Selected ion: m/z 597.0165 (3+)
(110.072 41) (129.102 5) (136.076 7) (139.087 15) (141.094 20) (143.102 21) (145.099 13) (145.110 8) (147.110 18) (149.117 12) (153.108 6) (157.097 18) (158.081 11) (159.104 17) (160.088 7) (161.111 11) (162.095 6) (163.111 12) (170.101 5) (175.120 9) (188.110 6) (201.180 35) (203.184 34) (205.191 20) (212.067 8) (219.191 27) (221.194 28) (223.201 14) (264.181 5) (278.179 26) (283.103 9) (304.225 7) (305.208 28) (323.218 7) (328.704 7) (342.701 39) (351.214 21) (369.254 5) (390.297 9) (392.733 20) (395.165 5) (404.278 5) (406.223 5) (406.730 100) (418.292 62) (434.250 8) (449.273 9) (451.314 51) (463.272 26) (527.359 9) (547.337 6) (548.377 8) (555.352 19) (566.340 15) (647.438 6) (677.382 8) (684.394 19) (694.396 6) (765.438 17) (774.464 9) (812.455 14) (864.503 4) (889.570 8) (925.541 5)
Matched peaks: 110.07 is imm(H), 278.18 is b2²⁺, 342.70 is b3²⁺, 390.30 is a1, 395.17 is internal HEQ, 406.73 is b4²⁺, 418.29 is b1, 451.31 is y1, 463.27 is b5²⁺, 527.36 is a2, 555.35 is b2, 566.34 is y2, 677.38 is y3-NH3, 684.39 is b3, 694.40 is y3, 765.44 is y4, 812.46 is b4, 864.50 is y5, 925.54 is b5
Candidate: (+304.21)-LHEQLVAQDK(+304.21) - near certain, 99%
Mods: an iTRAQ 8-plex tag on the N-terminus and an iTRAQ 8-plex tag on K10; Formula: C65[13C]14H133N21[15N]2O23; Theoretical neutral mass: 1788.0355 Da; Bond coverage: 9 of 9; Measured neutral mass: 1788.028 Da; Order not fixed by the main ion series: none

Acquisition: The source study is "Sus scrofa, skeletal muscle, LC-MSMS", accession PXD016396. Material from Sus scrofa domesticus was analysed. Digestion enzyme: trypsin. Spectra were acquired by HCD fragmentation; the instrument was Orbitrap Fusion.